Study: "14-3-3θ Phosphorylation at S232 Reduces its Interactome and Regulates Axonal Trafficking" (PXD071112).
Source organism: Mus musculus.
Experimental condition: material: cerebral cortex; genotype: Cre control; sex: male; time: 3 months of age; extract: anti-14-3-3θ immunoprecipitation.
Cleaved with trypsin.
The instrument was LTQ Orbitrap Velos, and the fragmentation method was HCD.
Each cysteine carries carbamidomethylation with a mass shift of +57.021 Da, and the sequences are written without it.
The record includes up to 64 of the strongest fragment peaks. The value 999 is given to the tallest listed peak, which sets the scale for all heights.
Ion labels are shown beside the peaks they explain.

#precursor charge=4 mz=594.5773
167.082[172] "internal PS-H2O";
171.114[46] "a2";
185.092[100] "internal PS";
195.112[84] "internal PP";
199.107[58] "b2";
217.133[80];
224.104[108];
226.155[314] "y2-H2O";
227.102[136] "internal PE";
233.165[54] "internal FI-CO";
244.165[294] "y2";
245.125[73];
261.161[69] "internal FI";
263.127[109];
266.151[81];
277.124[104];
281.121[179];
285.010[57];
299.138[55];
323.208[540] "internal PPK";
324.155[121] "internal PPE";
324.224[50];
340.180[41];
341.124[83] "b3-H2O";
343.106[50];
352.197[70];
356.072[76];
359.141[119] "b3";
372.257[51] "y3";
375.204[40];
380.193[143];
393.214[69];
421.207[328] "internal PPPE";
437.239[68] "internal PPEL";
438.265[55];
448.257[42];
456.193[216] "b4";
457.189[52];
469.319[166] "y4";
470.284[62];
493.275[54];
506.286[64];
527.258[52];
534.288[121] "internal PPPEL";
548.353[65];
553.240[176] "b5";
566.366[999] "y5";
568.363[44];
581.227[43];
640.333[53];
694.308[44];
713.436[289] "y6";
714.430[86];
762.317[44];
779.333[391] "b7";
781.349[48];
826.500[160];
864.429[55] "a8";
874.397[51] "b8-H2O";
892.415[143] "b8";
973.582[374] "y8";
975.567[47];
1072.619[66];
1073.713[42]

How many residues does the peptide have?
The peptide is 22 residues long.

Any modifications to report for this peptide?
None to report.

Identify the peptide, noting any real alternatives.
PTCPPPELLGGPSVFIFPPKPK (99%)